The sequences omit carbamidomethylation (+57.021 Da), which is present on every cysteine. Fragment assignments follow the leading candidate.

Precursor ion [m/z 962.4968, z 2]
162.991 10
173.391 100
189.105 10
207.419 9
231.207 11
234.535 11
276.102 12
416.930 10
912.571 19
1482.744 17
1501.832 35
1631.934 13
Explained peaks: 912.571: y8, 1501.832: y13, 276.102: b3
Leading candidate: AM(ox)GFPVDMFPVLFAIPR
Est. probability: 0.60
Precursor neutral mass: 1922.979 Da

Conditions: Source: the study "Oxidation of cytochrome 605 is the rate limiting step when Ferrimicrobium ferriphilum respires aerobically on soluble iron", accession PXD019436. This sample is of Ferrimicrobium acidiphilum DSM 19497 origin. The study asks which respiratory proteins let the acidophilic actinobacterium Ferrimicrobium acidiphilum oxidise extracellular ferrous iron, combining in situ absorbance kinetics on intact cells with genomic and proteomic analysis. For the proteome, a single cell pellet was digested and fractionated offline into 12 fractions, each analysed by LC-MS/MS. Sample conditions: run type: fraction series; strain: DSM 19497; material: cells; fraction: basic reverse phase fraction 10. Enzyme used for proteolysis: trypsin. Instrument used: Orbitrap Fusion. Fragmentation used: HCD.